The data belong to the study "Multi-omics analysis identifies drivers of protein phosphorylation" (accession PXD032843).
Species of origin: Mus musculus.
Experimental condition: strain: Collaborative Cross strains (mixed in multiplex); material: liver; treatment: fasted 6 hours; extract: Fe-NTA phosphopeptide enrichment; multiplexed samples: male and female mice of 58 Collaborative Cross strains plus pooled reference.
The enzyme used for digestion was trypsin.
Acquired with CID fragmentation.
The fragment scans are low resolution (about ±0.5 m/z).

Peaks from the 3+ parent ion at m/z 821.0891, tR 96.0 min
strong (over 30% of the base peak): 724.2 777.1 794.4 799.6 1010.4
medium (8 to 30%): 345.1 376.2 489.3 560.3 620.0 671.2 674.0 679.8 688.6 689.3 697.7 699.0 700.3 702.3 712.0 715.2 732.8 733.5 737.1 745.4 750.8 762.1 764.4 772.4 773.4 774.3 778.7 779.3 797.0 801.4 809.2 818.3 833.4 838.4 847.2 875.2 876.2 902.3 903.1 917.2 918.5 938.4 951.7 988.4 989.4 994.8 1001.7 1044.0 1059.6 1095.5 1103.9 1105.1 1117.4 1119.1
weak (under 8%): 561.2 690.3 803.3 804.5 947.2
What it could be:
1) (+229.16)-DERSPQNLS(+79.97)HAVEEALK(+229.16)	50%
2) (+229.16)-DERS(+79.97)PQNLSHAVEEALK(+229.16)	45%
Protein match: Symplekin (Sympk, Q80X82)
Neutral mass: 2460.245 Da
Assignments, taking the likeliest candidate:
y16-H3PO4 2+ 1010.4
b11-H3PO4 2+ 724.2
b1 345.1
y4 689.3
y1 376.2
y15 2+ or b16-H3PO4 2+ 994.8
y3 560.3
y2 489.3
y7 988.4
b9-H3PO4 2+ 620.0
y5-NH3 801.4
b14-H3PO4 2+ 902.3
y5 818.3
y4 isotope 690.3